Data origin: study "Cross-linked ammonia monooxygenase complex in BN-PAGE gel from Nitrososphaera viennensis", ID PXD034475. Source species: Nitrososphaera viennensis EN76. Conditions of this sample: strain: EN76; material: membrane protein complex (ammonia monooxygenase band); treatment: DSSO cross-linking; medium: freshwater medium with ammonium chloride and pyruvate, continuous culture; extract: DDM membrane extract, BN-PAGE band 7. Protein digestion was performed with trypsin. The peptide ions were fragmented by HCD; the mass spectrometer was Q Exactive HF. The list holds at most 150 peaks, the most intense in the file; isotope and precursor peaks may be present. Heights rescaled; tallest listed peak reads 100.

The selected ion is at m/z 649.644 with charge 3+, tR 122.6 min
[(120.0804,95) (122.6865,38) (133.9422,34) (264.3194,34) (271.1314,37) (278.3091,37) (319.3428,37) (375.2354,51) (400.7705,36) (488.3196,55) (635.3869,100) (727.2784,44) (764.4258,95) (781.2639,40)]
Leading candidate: M(+15.99)LDM(+15.99)GFIDDIEFILSR (0.90)
Modified residues: oxidation on M1 and oxidation on M4; Protein match: Superfamily II helicase (NVIE_012940, A0A060HFZ3); Location: 162-177; Protein's organism: Nitrososphaera viennensis; Neutral mass: 1945.910 Da; Order not fixed by the main ion series: M1-F6, I7-I10, L14-R16
Matched peaks: 375.24 [y3], 488.32 [y4], 635.39 [y5], 764.43 [y6], 727.28 [b6], 120.08 [Imm-F]